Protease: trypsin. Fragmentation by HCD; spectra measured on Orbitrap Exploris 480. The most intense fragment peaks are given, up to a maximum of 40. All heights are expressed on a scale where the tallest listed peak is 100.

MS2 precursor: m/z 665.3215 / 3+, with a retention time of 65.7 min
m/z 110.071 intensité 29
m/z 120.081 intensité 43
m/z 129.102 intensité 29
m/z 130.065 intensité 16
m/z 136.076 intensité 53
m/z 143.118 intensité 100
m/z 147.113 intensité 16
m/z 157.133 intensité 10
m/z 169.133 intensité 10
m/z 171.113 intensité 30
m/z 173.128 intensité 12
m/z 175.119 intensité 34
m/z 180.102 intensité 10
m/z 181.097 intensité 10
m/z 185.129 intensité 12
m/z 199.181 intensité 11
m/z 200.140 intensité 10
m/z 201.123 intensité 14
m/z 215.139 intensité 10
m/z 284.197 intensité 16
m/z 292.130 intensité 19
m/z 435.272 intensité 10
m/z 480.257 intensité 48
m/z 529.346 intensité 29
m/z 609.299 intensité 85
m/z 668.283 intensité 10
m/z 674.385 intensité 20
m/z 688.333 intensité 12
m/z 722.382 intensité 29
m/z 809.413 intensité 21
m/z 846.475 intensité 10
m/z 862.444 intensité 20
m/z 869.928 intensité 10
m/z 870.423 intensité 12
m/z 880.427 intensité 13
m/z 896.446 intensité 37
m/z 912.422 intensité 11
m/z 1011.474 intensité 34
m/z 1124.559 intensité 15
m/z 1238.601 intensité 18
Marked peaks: immonium H 110.071, immonium F 120.081, a2 143.118, b2 171.113, internal SI-CO 173.128, y1 175.119, internal SI 201.123, b3 284.197, y4 480.257, y5 609.299, y12²⁺ 688.333, y6 722.382, y7 809.413, y16-CH4SO²⁺ 880.427, y8 896.446, y16²⁺ 912.422, y9 1011.474, y10 1124.559, y11 1238.601
Peptide matches:
  GILM[Oxidation]GMHNLDSSIESFAR - 0.60
  GILMGM[Oxidation]HNLDSSIESFAR - 0.40